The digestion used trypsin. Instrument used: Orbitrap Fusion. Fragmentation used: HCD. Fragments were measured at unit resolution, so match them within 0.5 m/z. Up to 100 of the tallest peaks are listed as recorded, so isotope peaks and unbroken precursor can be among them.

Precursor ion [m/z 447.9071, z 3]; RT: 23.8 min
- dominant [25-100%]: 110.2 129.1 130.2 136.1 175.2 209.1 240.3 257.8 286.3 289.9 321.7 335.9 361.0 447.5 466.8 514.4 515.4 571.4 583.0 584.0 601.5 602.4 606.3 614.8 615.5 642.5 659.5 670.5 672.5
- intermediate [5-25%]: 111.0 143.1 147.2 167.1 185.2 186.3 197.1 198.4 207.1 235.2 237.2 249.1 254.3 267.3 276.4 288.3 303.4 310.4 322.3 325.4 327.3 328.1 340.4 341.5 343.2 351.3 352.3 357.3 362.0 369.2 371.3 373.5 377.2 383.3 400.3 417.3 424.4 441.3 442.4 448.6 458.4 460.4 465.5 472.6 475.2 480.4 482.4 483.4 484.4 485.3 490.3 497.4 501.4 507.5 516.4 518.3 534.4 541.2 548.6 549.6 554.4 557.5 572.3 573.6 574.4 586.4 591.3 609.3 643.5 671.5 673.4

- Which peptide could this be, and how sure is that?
  IGRPM(ox)VASPNQR
Certainty: 0.99

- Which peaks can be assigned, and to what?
  y1 at 175.2, y3 at 417.3, y4 at 514.4, y4^2+ at 257.8, y5 at 601.5, y6 at 672.5, y10^2+ at 586.4, y11^2+ at 614.8, b3 at 327.3, b4 at 424.4, b5 at 571.4, b5^2+ at 286.3, b6 at 670.5, b6^2+ at 335.9, b7^2+ at 371.3, b5-NH3 at 554.4, y4 iso1 at 515.4, b5 iso1 at 572.3, y5 iso1 at 602.4, b6 iso1 at 671.5, y6 iso1 at 673.4

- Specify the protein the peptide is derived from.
  Isoform 6 of Ankyrin repeat and KH domain-containing protein 1 (ANKHD1, Q8IWZ3-6), residues 2549 to 2560.

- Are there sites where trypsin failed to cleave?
  Count: 0.

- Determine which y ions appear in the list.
  y1, y3, y4, y5, y6, y10 and y11.